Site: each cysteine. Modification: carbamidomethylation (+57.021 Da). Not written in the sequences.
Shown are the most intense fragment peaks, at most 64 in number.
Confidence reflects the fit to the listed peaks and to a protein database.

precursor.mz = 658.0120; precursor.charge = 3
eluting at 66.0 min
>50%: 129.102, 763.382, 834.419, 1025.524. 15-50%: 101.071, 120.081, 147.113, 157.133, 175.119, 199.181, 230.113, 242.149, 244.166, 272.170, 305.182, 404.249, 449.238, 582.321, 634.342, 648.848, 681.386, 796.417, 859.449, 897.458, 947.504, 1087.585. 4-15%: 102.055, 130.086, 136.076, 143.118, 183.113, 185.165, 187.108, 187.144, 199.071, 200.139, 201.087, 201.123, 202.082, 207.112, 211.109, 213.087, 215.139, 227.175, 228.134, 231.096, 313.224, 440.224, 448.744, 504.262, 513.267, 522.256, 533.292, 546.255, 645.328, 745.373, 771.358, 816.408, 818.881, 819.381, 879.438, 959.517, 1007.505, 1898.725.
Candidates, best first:
- KLAGPDVDTQLAETEVSAK - high, 99%
Modified residues: none
Calculated mass: 1971.0161 Da
Error: -1.0 ppm
Intensity explained: 62%
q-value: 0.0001
Order taken from the database: K1-A3, G4-D6, S17-A18
Fragment assignments:
101.07: imm. Q
102.06: imm. E
129.10: y1-18
130.09: y1-17
147.11: y1
187.11: internal VS
200.14: y2-18
201.09: internal AE
201.12: y2-17
213.09: internal PD
230.11: internal TQ
231.10: internal ET
242.15: internal QL
305.18: y3
313.22: b3
404.25: y4
440.22: b9-18^2
449.24: b9^2
504.26: b10-18^2
513.27: b10^2
533.29: y5
582.32: b6
634.34: y6
681.39: b7
745.37: y7-18
763.38: y7
796.42: b8
816.41: y8-18
834.42: y8
897.46: b9
947.50: y9
1007.51: b10-18
1025.52: b10

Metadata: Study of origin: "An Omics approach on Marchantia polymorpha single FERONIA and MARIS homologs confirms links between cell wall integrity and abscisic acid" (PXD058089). Sample from Marchantia polymorpha. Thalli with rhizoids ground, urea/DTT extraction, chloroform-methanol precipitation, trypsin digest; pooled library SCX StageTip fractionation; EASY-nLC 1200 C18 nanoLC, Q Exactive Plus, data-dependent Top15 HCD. Conditions of this sample: run type: fraction series; material: thallus with rhizoids; pooled conditions: Tak-1, Tak-2, Mpfer-1, Mpmri-1; extract: strong cation exchange fractionation; fraction: SCX fraction 6. Enzyme: trypsin. Instrument: Q Exactive Plus, HCD.